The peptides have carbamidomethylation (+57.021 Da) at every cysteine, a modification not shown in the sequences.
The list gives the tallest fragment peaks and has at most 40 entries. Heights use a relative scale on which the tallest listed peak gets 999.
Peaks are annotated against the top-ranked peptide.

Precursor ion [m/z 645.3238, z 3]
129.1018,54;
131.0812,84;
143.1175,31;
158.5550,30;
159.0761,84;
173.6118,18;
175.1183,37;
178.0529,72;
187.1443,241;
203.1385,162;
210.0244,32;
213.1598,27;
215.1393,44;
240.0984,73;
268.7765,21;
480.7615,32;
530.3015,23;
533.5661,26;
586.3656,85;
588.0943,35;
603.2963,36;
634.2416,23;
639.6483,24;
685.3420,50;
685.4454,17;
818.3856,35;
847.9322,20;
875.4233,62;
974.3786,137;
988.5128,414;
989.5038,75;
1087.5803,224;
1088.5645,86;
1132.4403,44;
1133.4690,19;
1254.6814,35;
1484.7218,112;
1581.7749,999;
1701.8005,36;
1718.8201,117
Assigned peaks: y1 +R 175.12; y12 1484.72; y13 +P 1581.77; y14²⁺ +L 847.93; b2 +[Gln->pyro-Glu]-QQ 240.10; precursor-NH3³⁺ 639.65
Putative IDs:
#1 [Gln->pyro-Glu]-QQLPDDATLRHQIMER [very likely]
Mods: cyclisation to pyroglutamate on the N-terminus; Calculated monoisotopic mass: 1932.9476 Da; Mass error: +1.0 ppm; Share of listed intensity explained: 34%; Cleavages seen: 4 of 15; Source protein: Chaperone SurA (surA, P0ABZ8); Order taken from the database: Q1-Q2, D5-E15

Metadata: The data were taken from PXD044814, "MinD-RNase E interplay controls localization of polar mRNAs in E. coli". Species: Escherichia coli. Sample conditions: strain: chi1488 (minicell-producing); material: minicells (cell poles); extract: anti-GFP pull-down of MS2-GFP-bound RNA, on-bead tryptic digest. Protein cleavage by trypsin. The instrument was Q Exactive Plus. Multiply charged fragments may be listed at their singly charged m/z, since the data were charge-deconvoluted.